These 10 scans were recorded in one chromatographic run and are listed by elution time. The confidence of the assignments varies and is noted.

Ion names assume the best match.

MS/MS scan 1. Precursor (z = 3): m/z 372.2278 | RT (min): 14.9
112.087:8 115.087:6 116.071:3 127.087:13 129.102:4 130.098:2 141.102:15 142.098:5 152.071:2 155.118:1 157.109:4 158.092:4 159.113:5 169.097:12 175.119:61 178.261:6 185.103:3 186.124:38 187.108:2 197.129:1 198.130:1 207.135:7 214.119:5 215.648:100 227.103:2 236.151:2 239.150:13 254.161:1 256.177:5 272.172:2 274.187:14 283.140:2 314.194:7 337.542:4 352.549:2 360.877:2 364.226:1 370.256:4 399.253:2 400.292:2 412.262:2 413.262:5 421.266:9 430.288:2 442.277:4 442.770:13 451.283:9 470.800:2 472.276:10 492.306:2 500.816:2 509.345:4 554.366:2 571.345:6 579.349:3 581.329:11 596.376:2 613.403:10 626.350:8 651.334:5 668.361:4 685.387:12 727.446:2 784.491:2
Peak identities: 112.087: imm(R-NH3), 157.109: y1-H2O, 158.092: y1-NH3, 159.113: internal VS-CO, 169.097: internal VS-H2O, 175.119: y1, 186.124: a2, 187.108: internal VS, 207.135: y3-NH3++, 214.119: b2, 215.648: y3++, 256.177: internal VR, 283.140: b3-H2O, 314.194: y2-NH3, 399.253: y6-NH3++, 413.262: y3-NH3, 430.288: y3, 442.277: y7-H2O++, 442.770: y7-NH3++, 451.283: y7++, 472.276: internal SVK[Trimethyl]D, 492.306: y8-NH3++, 500.816: y8++, 668.361: b6-NH3, 685.387: b6
Hits:
1. NVSVK[Trimethyl]DVRR [80%]
2. other [20%]

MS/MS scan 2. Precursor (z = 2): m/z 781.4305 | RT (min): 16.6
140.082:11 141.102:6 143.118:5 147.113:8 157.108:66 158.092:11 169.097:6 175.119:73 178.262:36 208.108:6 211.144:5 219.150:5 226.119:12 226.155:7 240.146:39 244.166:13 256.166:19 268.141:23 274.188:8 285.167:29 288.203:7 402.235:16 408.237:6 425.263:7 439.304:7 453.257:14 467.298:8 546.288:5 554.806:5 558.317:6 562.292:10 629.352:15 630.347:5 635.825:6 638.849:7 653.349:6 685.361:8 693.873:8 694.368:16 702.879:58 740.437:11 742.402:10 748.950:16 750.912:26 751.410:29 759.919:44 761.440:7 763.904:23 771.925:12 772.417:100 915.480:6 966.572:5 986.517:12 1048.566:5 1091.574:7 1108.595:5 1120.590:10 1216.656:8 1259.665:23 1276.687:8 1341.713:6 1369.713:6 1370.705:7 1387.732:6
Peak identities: 141.102: internal PA-CO, 157.108: y1-H2O, 158.092: y1-NH3, 169.097: internal PA, 175.119: y1, 226.119: internal QP, 268.141: b2-NH3, 274.188: y2, 285.167: b2, 402.235: b7++, 425.263: a4, 453.257: b4, 546.288: y9-NH3++, 554.806: y9++, 558.317: y4, 562.292: b10-NH3++, 629.352: y5, 635.825: b11-NH3++, 638.849: y11++, 685.361: b12-NH3++, 693.873: b12++, 694.368: y12-NH3++, 702.879: y12++, 771.925: p-H2O++, 772.417: p-NH3++, 915.480: b8-NH3, 986.517: b9-NH3, 1091.574: y9-NH3, 1108.595: y9, 1259.665: y11-NH3, 1276.687: y11, 1369.713: b12-NH3, 1370.705: b12-NH3 isotope, 1387.732: y12-NH3
Hits:
1. RQPAPPREAHFVR isolated at M+1 [99%]
PTMs: none
Theoretical neutral mass: 1559.8433 Da
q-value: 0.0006
Residues the ladder does not order: P3-A4, P5-R7, H10-F11

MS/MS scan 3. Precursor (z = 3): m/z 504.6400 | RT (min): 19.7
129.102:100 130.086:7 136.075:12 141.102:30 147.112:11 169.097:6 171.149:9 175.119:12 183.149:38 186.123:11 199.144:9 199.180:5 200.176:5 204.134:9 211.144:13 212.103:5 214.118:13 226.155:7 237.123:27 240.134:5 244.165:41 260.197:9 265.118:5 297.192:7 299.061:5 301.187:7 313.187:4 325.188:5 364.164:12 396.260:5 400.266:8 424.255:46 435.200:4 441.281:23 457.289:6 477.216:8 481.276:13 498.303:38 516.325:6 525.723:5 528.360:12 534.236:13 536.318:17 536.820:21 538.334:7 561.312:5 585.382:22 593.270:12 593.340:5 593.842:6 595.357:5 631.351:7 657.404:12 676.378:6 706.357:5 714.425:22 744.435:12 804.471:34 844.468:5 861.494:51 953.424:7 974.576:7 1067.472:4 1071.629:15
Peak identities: 129.102: y1-H2O, 130.086: y1-NH3, 147.112: y1, 200.176: a2, 211.144: b2-NH3, 226.155: y2-H2O, 244.165: y2, 313.187: internal VVN, 325.188: internal NPL, 400.266: y3, 424.255: b4-NH3, 441.281: b4, 536.318: y8++, 536.820: y8++ isotope, 538.334: b5, 585.382: y4, 593.340: y9++, 593.842: y9++ isotope, 714.425: y5, 844.468: y6-NH3, 861.494: y6, 974.576: y7, 1071.629: y8
Hits:
1. KVVNPLFEK[Carbamidomethyl]RPK [65%]
2. KVVNPLFE[Carbamidomethyl]KRPK [5%]
3. other [30%]

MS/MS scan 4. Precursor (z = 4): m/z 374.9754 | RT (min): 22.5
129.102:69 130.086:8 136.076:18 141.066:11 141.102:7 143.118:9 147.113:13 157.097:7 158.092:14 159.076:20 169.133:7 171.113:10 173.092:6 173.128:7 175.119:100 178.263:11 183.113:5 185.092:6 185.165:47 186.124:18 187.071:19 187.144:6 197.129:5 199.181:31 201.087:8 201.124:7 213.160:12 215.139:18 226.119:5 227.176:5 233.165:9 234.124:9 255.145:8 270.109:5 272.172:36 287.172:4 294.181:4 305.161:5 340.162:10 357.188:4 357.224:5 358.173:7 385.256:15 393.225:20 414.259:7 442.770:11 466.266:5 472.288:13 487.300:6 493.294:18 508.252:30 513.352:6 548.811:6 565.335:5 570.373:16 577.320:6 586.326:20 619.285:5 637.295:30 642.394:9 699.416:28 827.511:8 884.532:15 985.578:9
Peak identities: 141.066: internal TG-H2O, 143.118: internal LG-CO, 158.092: y1-NH3, 159.076: internal TG, 171.113: internal LG, 175.119: y1, 185.165: a2, 186.124: internal GK, 187.071: internal GE, 199.181: internal LL-CO, 213.160: b2, 227.176: internal LL, 255.145: y2-NH3, 272.172: y2, 287.172: internal TGK, 385.256: y3, 414.259: y6++, 442.770: y7++, 493.294: y8++, 548.811: y9-H2O++, 570.373: y4, 577.320: y10-H2O++, 586.326: y10++, 699.416: y5, 827.511: y6, 884.532: y7, 985.578: y8
Hits:
1. VLLGETGKEK[Carbamidomethyl]LPR [50%]
2. VLLGETGK[Carbamidomethyl]EKLPR [20%]
3. VLLGETGKE[Carbamidomethyl]KLPR [5%]
4. other [25%]

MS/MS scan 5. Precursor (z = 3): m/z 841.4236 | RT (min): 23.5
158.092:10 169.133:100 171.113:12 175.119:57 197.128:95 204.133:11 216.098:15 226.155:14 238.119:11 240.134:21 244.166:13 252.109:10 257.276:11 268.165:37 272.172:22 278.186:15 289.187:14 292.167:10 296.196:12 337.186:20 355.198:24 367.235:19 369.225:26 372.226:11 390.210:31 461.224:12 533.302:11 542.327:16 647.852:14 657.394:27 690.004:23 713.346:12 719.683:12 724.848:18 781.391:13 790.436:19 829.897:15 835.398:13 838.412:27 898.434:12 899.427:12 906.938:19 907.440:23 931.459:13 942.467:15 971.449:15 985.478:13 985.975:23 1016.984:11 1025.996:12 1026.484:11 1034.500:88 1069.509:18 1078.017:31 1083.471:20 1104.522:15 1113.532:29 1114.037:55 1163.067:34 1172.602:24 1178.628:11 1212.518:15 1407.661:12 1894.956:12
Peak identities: 158.092: y1-NH3, 169.133: a2, 171.113: internal VA, 175.119: y1, 197.128: b2, 216.098: internal TN, 252.109: internal HN, 268.165: internal PVA, 272.172: y2, 278.186: b3-H2O, 296.196: b3, 355.198: internal PVAS, 367.235: b4, 533.302: b6-H2O, 781.391: y15++, 790.436: y6, 829.897: y16-NH3++, 838.412: y16++, 898.434: y17-NH3++, 906.938: y17++, 907.440: y17++ isotope, 942.467: y18++, 985.478: y8-NH3, 985.975: y19++, 1025.996: y20-NH3++, 1034.500: y20++, 1069.509: y21-NH3++, 1078.017: y21++, 1104.522: y22-H2O++, 1113.532: y22++, 1114.037: y22++ isotope, 1163.067: y23++
Hits:
1. VPVASPSAHNISSSGGAPDRTNFPR isolated at M+1 [99%]
PTMs: none
Theoretical neutral mass: 2520.2469 Da
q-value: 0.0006
Residues the ladder does not order: V1-P2, I11-D19, R20-F23

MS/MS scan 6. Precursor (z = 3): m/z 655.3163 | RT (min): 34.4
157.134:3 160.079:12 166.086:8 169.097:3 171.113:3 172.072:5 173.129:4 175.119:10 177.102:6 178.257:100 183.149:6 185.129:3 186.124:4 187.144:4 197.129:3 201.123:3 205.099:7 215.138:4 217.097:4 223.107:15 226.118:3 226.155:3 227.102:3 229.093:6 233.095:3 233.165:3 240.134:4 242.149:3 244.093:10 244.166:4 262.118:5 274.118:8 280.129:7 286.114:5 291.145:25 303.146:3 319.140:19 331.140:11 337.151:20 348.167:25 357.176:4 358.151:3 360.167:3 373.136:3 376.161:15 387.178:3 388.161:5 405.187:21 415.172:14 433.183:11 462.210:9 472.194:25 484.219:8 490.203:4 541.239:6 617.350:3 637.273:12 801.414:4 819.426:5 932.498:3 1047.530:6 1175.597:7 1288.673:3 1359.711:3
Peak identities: 205.099: a2, 233.095: b2, 617.350: y4, 819.426: y5, 932.498: y6, 1047.530: y7, 1175.597: y8, 1288.673: y9, 1359.711: y10
Hits:
1. MTDQEAIQDLW[Oxidation]QWRK [35%]
2. other [65%]

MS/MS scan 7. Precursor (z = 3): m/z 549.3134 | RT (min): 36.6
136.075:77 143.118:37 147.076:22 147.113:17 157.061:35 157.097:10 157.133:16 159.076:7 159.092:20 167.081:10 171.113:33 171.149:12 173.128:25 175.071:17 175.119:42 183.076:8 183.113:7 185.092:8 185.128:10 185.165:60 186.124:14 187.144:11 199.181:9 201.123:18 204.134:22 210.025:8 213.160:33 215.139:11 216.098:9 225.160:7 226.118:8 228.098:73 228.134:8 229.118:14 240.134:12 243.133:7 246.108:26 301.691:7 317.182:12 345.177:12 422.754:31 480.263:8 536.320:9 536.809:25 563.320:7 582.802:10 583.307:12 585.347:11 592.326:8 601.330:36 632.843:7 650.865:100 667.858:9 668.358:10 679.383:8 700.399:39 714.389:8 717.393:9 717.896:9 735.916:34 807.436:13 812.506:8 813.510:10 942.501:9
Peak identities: 147.113: y1, 185.165: a2, 186.124: y2-H2O, 204.134: y2, 213.160: b2, 582.802: y13++, 583.307: y13++ isotope, 667.858: y15++, 668.358: y15++ isotope, 679.383: y7, 717.393: y16++, 717.896: y16++ isotope, 807.436: y9
Hits:
1. VLVAVGN[Deamidated]GKGAAGFSIGK [75%]
2. other [25%]

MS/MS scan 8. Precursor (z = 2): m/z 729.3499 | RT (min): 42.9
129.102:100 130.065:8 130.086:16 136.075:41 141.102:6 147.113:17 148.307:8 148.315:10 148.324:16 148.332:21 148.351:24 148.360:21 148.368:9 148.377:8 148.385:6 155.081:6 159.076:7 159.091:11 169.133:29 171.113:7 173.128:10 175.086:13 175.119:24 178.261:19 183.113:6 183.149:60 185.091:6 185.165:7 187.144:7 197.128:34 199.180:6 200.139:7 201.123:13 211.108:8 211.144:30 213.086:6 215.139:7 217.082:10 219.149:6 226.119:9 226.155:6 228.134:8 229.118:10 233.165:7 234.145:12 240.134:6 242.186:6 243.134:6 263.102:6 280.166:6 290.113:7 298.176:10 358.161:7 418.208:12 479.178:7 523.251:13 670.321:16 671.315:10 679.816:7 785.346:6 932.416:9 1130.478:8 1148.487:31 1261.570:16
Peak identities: 129.102: y1-H2O, 130.086: y1-NH3, 147.113: y1, 159.091: imm(W), 169.133: a2, 197.128: b2, 234.145: y2, 280.166: internal PLS-H2O, 298.176: internal PLS, 418.208: y3-H2O, 479.178: internal SEFD, 523.251: y4, 670.321: y5, 679.816: y11++, 785.346: y6, 932.416: y7, 1130.478: y9-H2O, 1148.487: y9, 1261.570: y10
Hits:
1. VPLSEFDFSW[Oxidation]SK [75%]
2. other [25%]

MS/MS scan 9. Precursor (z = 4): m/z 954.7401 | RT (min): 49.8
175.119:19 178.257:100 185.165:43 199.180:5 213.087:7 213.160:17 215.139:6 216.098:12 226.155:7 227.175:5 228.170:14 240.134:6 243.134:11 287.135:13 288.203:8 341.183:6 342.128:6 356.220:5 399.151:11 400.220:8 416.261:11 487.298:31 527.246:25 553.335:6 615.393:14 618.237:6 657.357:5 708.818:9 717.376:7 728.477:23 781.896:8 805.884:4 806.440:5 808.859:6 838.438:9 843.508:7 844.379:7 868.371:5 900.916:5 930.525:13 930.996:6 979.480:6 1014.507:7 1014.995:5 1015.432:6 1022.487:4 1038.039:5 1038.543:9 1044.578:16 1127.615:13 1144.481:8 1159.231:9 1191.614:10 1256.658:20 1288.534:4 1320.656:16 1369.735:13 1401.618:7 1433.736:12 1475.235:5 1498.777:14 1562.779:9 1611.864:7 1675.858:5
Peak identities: 175.119: y1, 185.165: a2, 199.180: internal LL-CO, 213.087: internal PN[Deamidated], 213.160: b2, 215.139: internal LE-CO, 216.098: internal SQ, 226.155: internal KP, 227.175: internal LL, 228.170: internal VK, 243.134: internal LE, 287.135: internal SQA, 288.203: y2, 341.183: internal KPN[Deamidated], 342.128: internal PDE, 356.220: internal LLE, 399.151: internal PN[Deamidated]GE, 400.220: internal ISQA, 416.261: y3, 487.298: y4, 527.246: internal PN[Deamidated]GEK, 553.335: b5, 615.393: y5, 618.237: internal PDEFE, 717.376: y12++, 728.477: y6, 781.896: y13++, 805.884: b15-H2O++, 806.440: y14-CH4SO++, 838.438: y14++, 843.508: y7, 1014.507: b19++, 1038.039: y18++, 1038.543: y18++ isotope, 1044.578: y9, 1127.615: y10-CH4SO, 1159.231: y31+++, 1191.614: y10, 1256.658: y11-CH4SO, 1320.656: y11, 1369.735: y12-CH4SO, 1433.736: y12, 1475.235: y26++, 1498.777: y13-CH4SO, 1562.779: y13, 1611.864: y14-CH4SO, 1675.858: y14
Hits:
1. IVKPN[Deamidated]GEKPDEFESGISQALLELEM[Oxidation]NSDLKAQLR [85%]
2. other [15%]
PTMs: deamidation on N5 and oxidation on M25
Theoretical neutral mass: 3814.9299 Da
Precursor mass error: +0.4 ppm
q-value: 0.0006
Residues the ladder does not order: I1-V2, P4-N5, G6-K8, P9-I16, S17-A19, N26-S27

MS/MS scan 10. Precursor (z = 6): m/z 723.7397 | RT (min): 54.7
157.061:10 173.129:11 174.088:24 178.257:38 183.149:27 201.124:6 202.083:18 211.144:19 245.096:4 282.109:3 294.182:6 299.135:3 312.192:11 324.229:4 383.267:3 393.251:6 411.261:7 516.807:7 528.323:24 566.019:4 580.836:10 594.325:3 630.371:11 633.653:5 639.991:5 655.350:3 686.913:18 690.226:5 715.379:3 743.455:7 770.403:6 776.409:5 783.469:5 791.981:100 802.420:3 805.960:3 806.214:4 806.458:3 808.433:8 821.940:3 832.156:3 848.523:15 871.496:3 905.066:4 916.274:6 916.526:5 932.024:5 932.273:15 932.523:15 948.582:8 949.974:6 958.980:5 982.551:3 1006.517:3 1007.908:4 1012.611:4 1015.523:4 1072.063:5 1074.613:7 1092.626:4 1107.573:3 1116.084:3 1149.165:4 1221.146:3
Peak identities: 173.129: internal TV-CO, 174.088: a2, 183.149: internal PL-CO, 201.124: internal TV, 202.083: b2, 211.144: internal PL, 245.096: internal PM[Oxidation], 282.109: b3-NH3, 294.182: internal PLT-H2O, 299.135: b3, 312.192: internal PLT, 324.229: internal LLP, 411.261: internal PLTV, 516.807: y9++, 528.323: y14+++, 566.019: y15+++, 580.836: y10++, 594.325: b6-H2O, 630.371: y11++, 655.350: internal PLTVPM[Oxidation], 686.913: y12++, 743.455: y13++, 783.469: y14-NH3++, 791.981: y14++, 848.523: y15++, 905.066: y16++, 948.582: y17++, 1012.611: y18++, 1092.626: y19++, 1149.165: y20++
Hits:
1. NSPLTVPM[Oxidation]FLSLFSRHPVLC[Carbamidomethyl]QSLLPILVQHITGPVRPR isolated at M+1 [85%]
2. other [15%]
PTMs: oxidation on M8 and carbamidomethylation on C20
Theoretical neutral mass: 4335.3864 Da
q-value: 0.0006
Residues the ladder does not order: N1-S2, L4-V18, H30-R38

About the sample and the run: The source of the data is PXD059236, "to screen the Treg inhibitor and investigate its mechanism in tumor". Sample: Homo sapiens. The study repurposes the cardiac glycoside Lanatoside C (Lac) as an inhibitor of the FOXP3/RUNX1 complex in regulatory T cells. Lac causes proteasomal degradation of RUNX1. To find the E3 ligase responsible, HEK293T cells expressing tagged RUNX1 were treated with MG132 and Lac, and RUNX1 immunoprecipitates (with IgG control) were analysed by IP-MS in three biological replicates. 293T-RUNX1-Clu-Myc cells pretreated with MG132 (5 µM, 1 h), then Lac for 6 h; anti-RUNX1 or IgG immunoprecipitation, SDS-PAGE with silver staining, gel strips cut into 2 mm slices, in-gel digestion; Orbitrap Fusion Lumos LC-MS/MS. Sample conditions: strain: HEK293T expressing RUNX1-Clu-Myc; genotype: overexpression of RUNX1-Clu-Myc; treatment: MG132 then Lanatoside C; dose: MG132 5 µM; time: MG132 1 h, then Lanatoside C 6 h. Proteolysis was carried out with trypsin. Fragmentation was carried out by HCD, with Orbitrap Fusion Lumos as the instrument.